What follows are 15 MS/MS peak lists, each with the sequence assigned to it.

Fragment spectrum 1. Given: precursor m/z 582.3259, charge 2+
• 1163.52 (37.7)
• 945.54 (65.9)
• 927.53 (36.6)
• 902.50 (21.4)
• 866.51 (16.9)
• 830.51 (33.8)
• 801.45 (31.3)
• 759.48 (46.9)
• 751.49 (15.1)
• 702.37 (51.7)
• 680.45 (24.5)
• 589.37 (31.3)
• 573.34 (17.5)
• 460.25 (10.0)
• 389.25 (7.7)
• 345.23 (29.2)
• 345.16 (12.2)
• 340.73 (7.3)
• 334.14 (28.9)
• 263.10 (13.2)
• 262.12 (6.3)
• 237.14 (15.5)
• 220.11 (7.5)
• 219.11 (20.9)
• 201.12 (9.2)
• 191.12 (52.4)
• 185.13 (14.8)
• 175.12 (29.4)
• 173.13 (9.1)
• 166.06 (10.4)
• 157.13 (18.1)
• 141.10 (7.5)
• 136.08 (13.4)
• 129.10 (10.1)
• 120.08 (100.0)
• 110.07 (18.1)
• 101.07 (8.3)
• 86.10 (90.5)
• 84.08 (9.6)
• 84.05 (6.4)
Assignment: AFDAGLTVLTR, 99%
Assignments: {"175.12": "y1", "389.25": "y3", "589.37": "y5", "759.48": "y7", "830.51": "y8", "945.54": "y9", "219.11": "b2", "334.14": "b3", "927.53": "y9-H2O", "191.12": "a2", "173.13": "int(TV-CO)", "201.12": "int(TV)", "263.10": "int(FD)", "86.10": "Imm-L/I", "120.08": "Imm-F"}

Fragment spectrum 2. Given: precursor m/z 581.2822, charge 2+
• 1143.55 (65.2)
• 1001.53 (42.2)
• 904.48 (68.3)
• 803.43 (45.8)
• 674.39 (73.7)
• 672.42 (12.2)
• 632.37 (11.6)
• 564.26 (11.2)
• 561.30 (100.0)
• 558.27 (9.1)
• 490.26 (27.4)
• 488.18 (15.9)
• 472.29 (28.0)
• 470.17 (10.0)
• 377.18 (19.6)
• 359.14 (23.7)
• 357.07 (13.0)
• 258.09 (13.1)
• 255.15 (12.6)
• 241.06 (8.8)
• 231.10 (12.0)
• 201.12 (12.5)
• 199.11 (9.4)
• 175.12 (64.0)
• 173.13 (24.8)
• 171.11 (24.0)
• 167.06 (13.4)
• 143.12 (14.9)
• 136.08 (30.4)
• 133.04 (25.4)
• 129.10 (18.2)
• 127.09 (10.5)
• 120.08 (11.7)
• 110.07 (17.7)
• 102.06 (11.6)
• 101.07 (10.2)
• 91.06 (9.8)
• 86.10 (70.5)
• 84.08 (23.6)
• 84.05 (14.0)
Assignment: C[+57.0215]PTEIAISDR, 99%
Assignments: {"175.12": "y1", "377.18": "y3", "490.26": "y4", "561.30": "y5", "674.39": "y6", "803.43": "y7", "904.48": "y8", "1001.53": "y9", "258.09": "b2", "359.14": "b3", "488.18": "b4", "470.17": "b4-H2O", "133.04": "a1", "171.11": "int(PT-CO)", "173.13": "int(IS-CO)", "199.11": "int(PT)", "201.12": "int(IS)", "231.10": "int(TE)", "84.05": "Imm-E-H2O", "86.10": "Imm-L/I", "102.06": "Imm-E"}

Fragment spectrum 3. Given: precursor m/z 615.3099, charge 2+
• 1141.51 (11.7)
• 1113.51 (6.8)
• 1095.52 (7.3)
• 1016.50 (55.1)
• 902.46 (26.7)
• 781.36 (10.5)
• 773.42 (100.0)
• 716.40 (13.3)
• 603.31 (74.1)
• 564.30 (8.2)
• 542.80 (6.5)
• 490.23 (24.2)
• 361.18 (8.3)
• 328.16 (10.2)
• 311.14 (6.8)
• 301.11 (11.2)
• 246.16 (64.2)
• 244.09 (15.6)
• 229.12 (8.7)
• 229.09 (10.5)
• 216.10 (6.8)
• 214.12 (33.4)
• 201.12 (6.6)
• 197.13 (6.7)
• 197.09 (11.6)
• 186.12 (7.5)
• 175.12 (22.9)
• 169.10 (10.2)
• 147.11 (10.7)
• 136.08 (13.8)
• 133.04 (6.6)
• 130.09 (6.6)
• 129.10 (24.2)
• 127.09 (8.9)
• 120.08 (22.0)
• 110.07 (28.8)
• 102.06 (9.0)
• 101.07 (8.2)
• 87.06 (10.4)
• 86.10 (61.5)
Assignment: VNNEGIIEDAR, 99%
Assignments: {"175.12": "y1", "246.16": "y2", "361.18": "y3", "490.23": "y4", "603.31": "y5", "716.40": "y6", "773.42": "y7", "902.46": "y8", "1016.50": "y9", "214.12": "b2", "328.16": "b3", "197.09": "b2-NH3", "311.14": "b3-NH3", "186.12": "a2", "216.10": "int(NE-CO)", "229.09": "int(NN)", "244.09": "int(NE)", "301.11": "int(NEG)", "86.10": "Imm-L/I", "87.06": "Imm-N", "102.06": "Imm-E"}

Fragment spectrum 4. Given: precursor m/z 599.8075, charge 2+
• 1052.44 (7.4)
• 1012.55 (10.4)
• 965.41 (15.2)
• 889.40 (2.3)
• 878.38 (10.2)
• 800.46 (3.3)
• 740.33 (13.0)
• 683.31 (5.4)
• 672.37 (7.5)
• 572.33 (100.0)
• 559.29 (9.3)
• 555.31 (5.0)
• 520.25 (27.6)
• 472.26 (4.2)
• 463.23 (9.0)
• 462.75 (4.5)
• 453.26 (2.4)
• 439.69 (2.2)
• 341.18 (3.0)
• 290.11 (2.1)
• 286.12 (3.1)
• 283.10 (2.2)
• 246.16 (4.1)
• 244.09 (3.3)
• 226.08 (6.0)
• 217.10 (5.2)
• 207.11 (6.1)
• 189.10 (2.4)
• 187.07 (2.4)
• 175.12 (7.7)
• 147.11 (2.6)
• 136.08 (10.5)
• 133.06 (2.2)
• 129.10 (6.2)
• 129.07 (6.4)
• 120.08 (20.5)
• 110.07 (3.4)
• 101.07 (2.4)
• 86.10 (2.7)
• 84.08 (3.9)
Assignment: GEPDKLSPEAR, 90%
Assignments: {"175.12": "y1", "246.16": "y2", "472.26": "y4", "559.29": "y5", "672.37": "y6", "800.46": "y7", "1012.55": "y9", "187.07": "b2", "84.08": "Imm-K-NH3", "86.10": "Imm-L/I"}

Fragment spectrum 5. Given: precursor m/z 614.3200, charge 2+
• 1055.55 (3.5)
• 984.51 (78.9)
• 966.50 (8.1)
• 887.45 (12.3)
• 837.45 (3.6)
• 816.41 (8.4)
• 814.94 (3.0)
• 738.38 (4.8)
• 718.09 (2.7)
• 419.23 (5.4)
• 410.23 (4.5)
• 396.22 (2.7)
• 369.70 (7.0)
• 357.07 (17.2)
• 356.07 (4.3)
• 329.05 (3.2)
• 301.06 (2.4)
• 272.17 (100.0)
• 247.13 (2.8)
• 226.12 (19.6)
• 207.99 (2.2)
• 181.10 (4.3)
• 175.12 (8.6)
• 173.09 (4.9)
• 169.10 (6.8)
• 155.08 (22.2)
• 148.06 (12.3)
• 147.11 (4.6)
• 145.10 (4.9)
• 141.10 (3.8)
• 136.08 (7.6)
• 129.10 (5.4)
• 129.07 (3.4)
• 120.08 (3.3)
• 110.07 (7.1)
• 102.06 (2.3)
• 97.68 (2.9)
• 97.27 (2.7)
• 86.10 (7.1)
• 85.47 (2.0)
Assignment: ATAPATRPQSVE, 99%
Assignments: {"148.06": "y1", "247.13": "y2", "984.51": "y9", "1055.55": "y10", "173.09": "b2", "966.50": "y9-H2O", "155.08": "b2-H2O", "226.12": "b3-H2O", "145.10": "a2", "141.10": "int(AP-CO)", "169.10": "int(AP)", "102.06": "Imm-E"}

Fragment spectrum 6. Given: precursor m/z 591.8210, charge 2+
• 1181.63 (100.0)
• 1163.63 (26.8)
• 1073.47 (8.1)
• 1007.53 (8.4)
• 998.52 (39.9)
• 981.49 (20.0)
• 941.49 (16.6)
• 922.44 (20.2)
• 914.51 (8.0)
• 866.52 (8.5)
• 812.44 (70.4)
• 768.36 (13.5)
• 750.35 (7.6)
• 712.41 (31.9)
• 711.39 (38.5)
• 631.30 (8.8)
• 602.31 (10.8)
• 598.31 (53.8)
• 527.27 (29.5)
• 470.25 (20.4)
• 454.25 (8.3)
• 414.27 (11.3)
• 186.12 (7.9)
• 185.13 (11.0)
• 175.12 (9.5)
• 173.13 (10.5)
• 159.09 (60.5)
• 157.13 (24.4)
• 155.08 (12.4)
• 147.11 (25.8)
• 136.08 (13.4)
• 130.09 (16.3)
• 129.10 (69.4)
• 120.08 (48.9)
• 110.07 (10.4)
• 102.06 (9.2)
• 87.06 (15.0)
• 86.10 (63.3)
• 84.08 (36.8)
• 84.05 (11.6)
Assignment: ALWTLAGHASR, 99%
Assignments: {"175.12": "y1", "470.25": "y4", "527.27": "y5", "598.31": "y6", "711.39": "y7", "812.44": "y8", "998.52": "y9", "185.13": "b2", "981.49": "y9-NH3", "454.25": "b4-H2O", "157.13": "a2", "86.10": "Imm-L/I", "110.07": "Imm-H", "159.09": "Imm-W"}

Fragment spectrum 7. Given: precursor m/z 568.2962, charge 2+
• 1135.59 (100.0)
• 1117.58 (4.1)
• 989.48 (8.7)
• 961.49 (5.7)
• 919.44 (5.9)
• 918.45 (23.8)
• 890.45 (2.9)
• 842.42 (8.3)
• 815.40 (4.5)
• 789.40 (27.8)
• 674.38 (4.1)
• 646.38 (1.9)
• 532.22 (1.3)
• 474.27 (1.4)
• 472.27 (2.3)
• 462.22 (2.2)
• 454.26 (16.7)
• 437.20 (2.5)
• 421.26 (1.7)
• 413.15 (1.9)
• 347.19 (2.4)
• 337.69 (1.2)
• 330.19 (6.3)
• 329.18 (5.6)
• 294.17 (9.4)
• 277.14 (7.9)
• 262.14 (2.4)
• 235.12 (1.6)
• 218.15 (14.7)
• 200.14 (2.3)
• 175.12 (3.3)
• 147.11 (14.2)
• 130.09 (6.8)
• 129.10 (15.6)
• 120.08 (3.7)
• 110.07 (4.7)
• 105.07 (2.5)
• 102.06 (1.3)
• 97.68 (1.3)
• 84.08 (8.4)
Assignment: HRPSPVDEAK, 99%
Assignments: {"147.11": "y1", "218.15": "y2", "347.19": "y3", "462.22": "y4", "842.42": "y8", "294.17": "b2", "674.38": "b6", "337.69": "b6(2+)", "789.40": "b7", "918.45": "b8", "989.48": "b9", "129.10": "y1-H2O", "130.09": "y1-NH3", "200.14": "y2-H2O", "329.18": "y3-H2O", "277.14": "b2-NH3", "646.38": "a6", "890.45": "a8", "961.49": "a9", "1135.59": "precursor", "84.08": "Imm-K-NH3", "102.06": "Imm-E", "110.07": "Imm-H"}

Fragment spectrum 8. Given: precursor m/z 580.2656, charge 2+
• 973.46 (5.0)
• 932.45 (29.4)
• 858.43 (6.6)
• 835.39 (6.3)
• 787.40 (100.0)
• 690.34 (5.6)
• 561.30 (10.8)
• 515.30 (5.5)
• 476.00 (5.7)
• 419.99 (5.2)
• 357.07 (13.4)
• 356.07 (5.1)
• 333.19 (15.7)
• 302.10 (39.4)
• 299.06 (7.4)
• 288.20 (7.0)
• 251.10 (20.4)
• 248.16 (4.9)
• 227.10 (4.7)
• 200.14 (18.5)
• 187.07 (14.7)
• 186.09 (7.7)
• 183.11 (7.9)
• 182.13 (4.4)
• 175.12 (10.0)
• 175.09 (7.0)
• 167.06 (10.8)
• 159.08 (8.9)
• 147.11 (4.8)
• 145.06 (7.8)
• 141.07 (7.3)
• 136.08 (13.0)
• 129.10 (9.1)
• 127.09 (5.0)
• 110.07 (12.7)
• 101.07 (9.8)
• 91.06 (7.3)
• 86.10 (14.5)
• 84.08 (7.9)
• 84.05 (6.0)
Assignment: ADDAPELDGTR, 99%
Assignments: {"175.12": "y1", "333.19": "y3", "561.30": "y5", "690.34": "y6", "787.40": "y7", "858.43": "y8", "973.46": "y9", "187.07": "b2", "302.10": "b3", "159.08": "a2", "227.10": "int(PE)", "84.05": "Imm-E-H2O", "86.10": "Imm-L/I"}

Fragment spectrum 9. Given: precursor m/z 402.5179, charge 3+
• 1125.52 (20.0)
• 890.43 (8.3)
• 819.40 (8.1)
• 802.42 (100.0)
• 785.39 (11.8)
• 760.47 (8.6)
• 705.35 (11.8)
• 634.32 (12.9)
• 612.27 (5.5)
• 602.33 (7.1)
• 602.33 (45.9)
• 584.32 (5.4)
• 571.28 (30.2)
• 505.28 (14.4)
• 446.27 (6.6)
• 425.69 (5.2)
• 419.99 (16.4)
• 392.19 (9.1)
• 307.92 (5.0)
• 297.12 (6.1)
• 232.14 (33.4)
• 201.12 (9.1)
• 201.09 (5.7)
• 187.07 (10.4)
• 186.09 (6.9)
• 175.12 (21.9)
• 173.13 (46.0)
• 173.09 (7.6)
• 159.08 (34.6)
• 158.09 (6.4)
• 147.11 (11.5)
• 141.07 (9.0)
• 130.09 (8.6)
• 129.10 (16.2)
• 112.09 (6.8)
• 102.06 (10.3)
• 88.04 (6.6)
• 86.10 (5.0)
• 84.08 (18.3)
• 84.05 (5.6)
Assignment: DAEANAESDRK, 99%
Assignments: {"147.11": "y1", "505.28": "y4", "634.32": "y5", "705.35": "y6", "819.40": "y7", "890.43": "y8", "187.07": "b2", "129.10": "y1-H2O", "130.09": "y1-NH3", "88.04": "a1", "159.08": "a2", "84.05": "Imm-E-H2O", "84.08": "Imm-K-NH3", "102.06": "Imm-E", "112.09": "Imm-R-NH3"}

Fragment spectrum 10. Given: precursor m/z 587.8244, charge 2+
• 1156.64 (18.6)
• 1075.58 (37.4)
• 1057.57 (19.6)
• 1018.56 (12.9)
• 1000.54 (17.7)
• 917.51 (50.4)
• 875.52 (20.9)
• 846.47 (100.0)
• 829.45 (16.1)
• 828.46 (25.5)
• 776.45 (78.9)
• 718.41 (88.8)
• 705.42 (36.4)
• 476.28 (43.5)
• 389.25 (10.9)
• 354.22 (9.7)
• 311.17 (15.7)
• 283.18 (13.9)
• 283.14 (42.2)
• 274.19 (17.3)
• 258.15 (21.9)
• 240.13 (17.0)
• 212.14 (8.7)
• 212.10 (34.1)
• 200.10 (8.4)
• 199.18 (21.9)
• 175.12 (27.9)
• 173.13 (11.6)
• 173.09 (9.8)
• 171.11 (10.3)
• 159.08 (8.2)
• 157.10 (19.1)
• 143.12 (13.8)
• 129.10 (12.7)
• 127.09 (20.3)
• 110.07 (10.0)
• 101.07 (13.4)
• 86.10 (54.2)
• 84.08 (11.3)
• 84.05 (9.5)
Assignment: VGTAQELSTLR, 99%
Assignments: {"175.12": "y1", "389.25": "y3", "476.28": "y4", "718.41": "y6", "846.47": "y7", "917.51": "y8", "1018.56": "y9", "1075.58": "y10", "157.10": "b2", "258.15": "b3", "828.46": "y7-H2O", "829.45": "y7-NH3", "1057.57": "y10-H2O", "240.13": "b3-H2O", "311.17": "b4-H2O", "129.10": "a2", "159.08": "int(GT)", "173.09": "int(TA)", "200.10": "int(AQ)", "84.05": "Imm-E-H2O", "86.10": "Imm-L/I", "101.07": "Imm-Q"}

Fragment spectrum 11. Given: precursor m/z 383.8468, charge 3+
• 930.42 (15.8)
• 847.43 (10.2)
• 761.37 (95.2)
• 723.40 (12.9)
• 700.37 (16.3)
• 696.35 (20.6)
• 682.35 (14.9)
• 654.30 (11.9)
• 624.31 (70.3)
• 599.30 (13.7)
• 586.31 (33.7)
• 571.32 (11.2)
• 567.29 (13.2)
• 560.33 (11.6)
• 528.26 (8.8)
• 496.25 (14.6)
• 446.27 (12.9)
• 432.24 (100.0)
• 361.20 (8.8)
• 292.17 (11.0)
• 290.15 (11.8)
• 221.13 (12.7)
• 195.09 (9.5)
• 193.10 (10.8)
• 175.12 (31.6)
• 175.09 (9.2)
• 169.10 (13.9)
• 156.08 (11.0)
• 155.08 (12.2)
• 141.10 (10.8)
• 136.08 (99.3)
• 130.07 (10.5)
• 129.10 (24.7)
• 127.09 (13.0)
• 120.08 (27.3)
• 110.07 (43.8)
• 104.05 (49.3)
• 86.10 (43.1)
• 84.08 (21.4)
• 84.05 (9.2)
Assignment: MAWHGAGTYR, 99%
Assignments: {"175.12": "y1", "496.25": "y4", "567.29": "y5", "624.31": "y6", "761.37": "y7", "930.42": "y8-NH3", "175.09": "a2", "195.09": "int(HG)", "104.05": "Imm-M", "110.07": "Imm-H", "136.08": "Imm-Y"}

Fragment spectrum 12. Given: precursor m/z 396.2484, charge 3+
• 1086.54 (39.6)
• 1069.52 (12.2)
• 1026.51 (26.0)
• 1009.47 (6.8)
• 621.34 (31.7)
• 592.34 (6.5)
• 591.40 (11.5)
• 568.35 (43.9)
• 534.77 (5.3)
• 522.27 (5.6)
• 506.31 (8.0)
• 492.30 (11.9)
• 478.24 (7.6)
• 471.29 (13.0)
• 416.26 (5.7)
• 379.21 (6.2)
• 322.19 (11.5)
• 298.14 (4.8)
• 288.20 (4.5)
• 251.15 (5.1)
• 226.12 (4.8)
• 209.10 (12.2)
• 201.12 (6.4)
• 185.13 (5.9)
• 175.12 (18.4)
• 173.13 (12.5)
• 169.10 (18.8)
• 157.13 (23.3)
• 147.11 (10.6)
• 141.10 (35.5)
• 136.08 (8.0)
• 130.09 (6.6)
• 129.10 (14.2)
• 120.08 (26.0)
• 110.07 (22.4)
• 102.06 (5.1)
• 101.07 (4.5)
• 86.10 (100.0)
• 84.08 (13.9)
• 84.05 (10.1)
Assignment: ALAHLLPPQVK, 99%
Assignments: {"147.11": "y1", "471.29": "y4", "568.35": "y5", "185.13": "b2", "506.31": "b5", "129.10": "y1-H2O", "130.09": "y1-NH3", "157.13": "a2", "322.19": "int(LAH)", "84.05": "Imm-Q-NH3", "84.08": "Imm-K-NH3", "86.10": "Imm-L/I", "101.07": "Imm-Q", "110.07": "Imm-H"}

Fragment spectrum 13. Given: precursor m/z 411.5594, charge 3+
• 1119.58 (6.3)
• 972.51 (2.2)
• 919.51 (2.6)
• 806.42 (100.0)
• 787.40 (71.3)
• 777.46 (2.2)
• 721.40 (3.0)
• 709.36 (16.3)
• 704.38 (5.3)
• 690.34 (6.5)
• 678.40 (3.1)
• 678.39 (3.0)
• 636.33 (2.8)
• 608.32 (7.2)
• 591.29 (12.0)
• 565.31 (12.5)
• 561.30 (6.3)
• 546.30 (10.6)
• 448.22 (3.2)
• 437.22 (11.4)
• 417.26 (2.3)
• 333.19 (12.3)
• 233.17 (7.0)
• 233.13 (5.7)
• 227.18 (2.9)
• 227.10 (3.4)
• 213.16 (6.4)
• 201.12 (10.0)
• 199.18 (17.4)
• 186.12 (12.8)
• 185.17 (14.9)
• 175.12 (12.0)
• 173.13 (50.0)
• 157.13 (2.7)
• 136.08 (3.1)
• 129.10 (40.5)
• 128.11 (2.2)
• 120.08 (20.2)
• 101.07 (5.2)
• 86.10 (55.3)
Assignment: LFGKPEIDGTR, 99%
Assignments: {"175.12": "y1", "333.19": "y3", "448.22": "y4", "561.30": "y5", "690.34": "y6", "787.40": "y7", "972.51": "y9", "1119.58": "y10", "233.17": "a2", "86.10": "Imm-L/I", "120.08": "Imm-F"}

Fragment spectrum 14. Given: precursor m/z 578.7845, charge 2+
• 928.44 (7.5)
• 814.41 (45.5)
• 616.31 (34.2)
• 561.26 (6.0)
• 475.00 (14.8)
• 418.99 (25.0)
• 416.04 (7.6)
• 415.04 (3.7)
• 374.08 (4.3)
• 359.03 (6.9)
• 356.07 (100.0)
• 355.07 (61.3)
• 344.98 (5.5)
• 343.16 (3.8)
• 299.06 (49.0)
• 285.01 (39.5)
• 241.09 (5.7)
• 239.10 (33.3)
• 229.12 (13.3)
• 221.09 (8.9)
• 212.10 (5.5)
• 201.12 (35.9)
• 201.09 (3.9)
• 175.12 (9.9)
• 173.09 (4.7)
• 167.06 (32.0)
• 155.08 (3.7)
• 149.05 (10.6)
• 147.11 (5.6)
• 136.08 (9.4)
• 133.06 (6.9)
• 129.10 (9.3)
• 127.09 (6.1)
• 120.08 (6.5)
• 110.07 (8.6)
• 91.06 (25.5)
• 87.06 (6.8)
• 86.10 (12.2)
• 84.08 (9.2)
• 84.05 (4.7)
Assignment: DINPTPENTR, 90%
Assignments: {"175.12": "y1", "616.31": "y5", "814.41": "y7", "229.12": "b2", "343.16": "b3", "201.12": "a2", "84.05": "Imm-E-H2O", "86.10": "Imm-L/I", "87.06": "Imm-N"}

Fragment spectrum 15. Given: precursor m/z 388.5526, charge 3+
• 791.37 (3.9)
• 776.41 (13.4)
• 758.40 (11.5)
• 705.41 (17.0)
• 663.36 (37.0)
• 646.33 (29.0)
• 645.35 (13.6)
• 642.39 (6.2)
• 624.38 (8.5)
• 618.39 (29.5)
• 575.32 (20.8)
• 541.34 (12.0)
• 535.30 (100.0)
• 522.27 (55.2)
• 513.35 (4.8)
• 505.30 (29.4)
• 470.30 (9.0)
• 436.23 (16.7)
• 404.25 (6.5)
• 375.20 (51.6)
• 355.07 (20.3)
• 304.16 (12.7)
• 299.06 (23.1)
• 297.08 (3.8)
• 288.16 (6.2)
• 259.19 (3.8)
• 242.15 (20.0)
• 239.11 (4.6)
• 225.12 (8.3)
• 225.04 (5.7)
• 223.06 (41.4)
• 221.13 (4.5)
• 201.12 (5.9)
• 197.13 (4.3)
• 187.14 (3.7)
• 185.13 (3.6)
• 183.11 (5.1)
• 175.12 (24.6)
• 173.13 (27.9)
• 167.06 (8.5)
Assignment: KIIDATFAER, 99%
Assignments: {"175.12": "y1", "304.16": "y2", "375.20": "y3", "522.27": "y4", "470.30": "b4", "541.34": "b5", "642.39": "b6", "791.37": "y7-H2O", "624.38": "b6-H2O"}

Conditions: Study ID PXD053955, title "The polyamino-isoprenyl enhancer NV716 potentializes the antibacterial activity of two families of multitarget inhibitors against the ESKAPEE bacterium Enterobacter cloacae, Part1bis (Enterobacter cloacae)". Taxon: Enterobacter cloacae. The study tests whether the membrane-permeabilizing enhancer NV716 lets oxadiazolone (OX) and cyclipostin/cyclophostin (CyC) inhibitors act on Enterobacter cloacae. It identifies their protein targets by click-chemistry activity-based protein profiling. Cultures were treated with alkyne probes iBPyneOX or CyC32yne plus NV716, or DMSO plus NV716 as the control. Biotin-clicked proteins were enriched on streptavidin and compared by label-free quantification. Digestion was done with trypsin. The mass spectrometer was Q Exactive Plus. These are deconvoluted peaks, so an ion of higher charge, the precursor included, can appear at its 1+ m/z.